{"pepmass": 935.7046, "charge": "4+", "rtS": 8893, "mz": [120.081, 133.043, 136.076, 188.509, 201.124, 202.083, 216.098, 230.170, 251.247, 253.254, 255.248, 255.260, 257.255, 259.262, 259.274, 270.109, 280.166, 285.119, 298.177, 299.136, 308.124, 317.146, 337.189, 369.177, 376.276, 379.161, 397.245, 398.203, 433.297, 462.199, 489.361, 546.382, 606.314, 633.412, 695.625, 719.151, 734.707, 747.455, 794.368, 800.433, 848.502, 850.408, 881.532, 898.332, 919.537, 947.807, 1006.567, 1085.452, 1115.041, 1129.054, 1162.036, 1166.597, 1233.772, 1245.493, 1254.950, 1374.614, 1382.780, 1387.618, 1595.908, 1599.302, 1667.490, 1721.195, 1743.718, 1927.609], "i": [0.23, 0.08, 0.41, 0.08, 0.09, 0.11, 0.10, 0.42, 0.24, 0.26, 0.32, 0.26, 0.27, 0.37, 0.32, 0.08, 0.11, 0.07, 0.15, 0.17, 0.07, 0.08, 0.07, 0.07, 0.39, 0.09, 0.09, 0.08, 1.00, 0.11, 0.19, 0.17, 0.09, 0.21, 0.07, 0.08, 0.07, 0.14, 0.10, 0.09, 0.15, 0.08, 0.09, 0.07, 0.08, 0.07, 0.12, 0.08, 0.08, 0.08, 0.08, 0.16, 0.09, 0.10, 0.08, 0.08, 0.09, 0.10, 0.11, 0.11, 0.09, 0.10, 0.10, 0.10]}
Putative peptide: YSGATVSQPSLVISNAGNSDESFYVC(+57.02)SATNSIGK(+229.16) (confidence 90%)
Mods: carbamidomethylation on C26 and a TMT 6/10/11-plex tag on K34; Calculated mass: 3738.7886 Da; Explained intensity: 46%; Bond coverage: 12 of 33; Order taken from the database: Y1-G3, T5-Q8, P9-V25
Ion assignments: 120.081 -> immonium F, 133.043 -> immonium C(cam), 136.076 -> immonium Y, 216.098 -> internal-SGA, 230.170 -> cleaved tag, 280.166 -> internal-PSL-H2O, 298.177 -> internal-PSL, 308.124 -> b3, 317.146 -> internal-SGAT, 376.276 -> y1, 379.161 -> b4, 397.245 -> internal-PSLV, 433.297 -> y2, 462.199 -> b5-H2O, 546.382 -> y3, 633.412 -> y4, 747.455 -> y5, 794.368 -> b8, 848.502 -> y6, 919.537 -> y7, 1006.567 -> y8, 1166.597 -> y9

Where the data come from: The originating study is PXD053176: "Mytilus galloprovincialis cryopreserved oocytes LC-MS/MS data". The sample analysed here came from Mytilus galloprovincialis. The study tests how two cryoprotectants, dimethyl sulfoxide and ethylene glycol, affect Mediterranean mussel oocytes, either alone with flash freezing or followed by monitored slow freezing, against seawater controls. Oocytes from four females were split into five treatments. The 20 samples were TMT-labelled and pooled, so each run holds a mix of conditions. Conditions of this sample: material: oocytes; multiplexed conditions: seawater control, DMSO 1.5 M, ethylene glycol 1.5 M, each cryoprotectant with flash freezing or monitored slow freezing; fraction: 4. Enzyme used for proteolysis: trypsin. Instrument used: LTQ Orbitrap Elite.